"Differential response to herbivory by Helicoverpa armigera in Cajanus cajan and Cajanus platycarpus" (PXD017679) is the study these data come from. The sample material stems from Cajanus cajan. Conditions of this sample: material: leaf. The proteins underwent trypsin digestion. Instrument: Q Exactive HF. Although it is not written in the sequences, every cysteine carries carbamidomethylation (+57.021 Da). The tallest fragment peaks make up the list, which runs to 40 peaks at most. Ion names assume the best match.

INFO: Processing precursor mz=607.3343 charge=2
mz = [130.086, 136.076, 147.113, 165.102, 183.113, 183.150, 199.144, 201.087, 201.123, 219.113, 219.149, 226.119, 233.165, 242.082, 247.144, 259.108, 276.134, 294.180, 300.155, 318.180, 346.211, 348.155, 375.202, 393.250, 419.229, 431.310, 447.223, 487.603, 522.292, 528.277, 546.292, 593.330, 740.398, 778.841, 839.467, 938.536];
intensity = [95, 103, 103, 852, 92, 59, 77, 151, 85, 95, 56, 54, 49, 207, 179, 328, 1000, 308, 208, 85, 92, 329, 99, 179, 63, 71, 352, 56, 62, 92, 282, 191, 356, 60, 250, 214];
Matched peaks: 276.134 b2, 740.398 y6, 447.223 int VFAE, 348.155 int FAE, 259.108 b2-NH3, 294.180 y2, 839.467 y7, 938.536 y8, 300.155 int AEV, 593.330 y5, 247.144 int VF, 393.250 y3, 201.087 int AE, 147.113 y1, 375.202 b3, 219.113 int FA, 130.086 y1-NH3, 346.211 int VVF, 318.180 int VFA, 199.144 int VV, 522.292 y4, 219.149 int VF-CO
Sequence: FQVVFAEVFK (confidence 99%)
Mods: none
Elemental formula: C61H88N12O14
Theoretical neutral mass: 1212.6543 Da
Share of listed intensity explained: 69%
Bond coverage: 8 of 9
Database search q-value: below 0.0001
Protein match: glutathione transferase (KK1_041114, A0A151R558)
Residues: 210-219
Observed mass: 1212.654 Da
Residues whose order the peaks leave open: F1-Q2